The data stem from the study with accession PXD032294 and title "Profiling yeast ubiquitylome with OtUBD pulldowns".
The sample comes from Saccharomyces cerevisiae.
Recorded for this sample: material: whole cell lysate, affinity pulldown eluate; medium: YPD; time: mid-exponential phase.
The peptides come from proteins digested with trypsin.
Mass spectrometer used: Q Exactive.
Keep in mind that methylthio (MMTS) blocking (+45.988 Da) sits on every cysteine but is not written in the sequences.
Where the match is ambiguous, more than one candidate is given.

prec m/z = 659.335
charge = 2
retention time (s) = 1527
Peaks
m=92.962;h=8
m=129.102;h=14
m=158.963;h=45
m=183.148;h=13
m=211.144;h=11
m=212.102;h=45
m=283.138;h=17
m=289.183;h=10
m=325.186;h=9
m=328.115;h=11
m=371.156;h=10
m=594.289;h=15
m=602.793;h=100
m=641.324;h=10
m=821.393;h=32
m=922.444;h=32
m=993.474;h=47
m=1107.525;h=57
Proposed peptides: {"IPNATTENSKDK": "good, 90%"}
PTMs: none
Molecular formula: C54H92N16O22
Stretches of unproven order: T6-K12
Fragment ions: 129.10 = y1-H2O, 183.15 = a2, 211.14 = b2, 212.10 = int. PN, 283.14 = int. PNA, 325.19 = b3, 602.79 = y11²⁺, 821.39 = y7, 922.44 = y8, 993.47 = y9, 1107.53 = y10